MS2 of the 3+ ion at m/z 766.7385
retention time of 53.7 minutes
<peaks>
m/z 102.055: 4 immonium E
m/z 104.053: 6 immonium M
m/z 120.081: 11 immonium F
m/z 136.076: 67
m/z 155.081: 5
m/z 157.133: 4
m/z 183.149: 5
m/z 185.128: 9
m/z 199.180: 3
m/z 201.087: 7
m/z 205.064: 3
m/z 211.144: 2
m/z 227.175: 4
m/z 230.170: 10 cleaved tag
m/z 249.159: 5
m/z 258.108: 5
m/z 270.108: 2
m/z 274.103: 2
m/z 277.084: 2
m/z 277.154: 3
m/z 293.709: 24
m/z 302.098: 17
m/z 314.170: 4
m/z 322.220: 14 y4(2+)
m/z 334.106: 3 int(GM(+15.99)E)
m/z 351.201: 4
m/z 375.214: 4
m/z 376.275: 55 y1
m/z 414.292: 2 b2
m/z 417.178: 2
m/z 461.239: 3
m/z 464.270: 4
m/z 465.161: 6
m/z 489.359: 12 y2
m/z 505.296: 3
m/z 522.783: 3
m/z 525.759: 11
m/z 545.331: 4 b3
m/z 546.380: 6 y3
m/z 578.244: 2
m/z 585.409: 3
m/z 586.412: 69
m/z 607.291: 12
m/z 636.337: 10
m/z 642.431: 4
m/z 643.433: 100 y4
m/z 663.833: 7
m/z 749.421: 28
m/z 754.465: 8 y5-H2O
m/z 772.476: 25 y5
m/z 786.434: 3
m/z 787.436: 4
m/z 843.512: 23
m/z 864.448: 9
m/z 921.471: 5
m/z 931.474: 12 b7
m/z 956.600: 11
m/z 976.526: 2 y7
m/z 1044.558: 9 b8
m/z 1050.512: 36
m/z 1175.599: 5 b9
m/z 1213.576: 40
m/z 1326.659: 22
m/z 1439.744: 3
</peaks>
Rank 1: (+229.16)-AIMVGDDLMFGM(+15.99)EPGIK(+229.16)
Est. probability: 0.98
Theoretical neutral mass: 2297.1875 Da | Precursor error: +2.7 ppm | Bonds covered: 11 of 16 | Protein match: UTP--glucose-1-phosphate uridylyltransferase (galU, A0A6P1ZF85)

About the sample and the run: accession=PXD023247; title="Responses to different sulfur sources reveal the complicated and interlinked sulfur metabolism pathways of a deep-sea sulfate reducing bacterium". Organism: Oceanidesulfovibrio marinus. Recorded for this sample: run type: fraction series; strain: CS1; material: cells. Digestion enzyme: trypsin. For these measurements the instrument was Q Exactive Plus and fragmentation was done by HCD.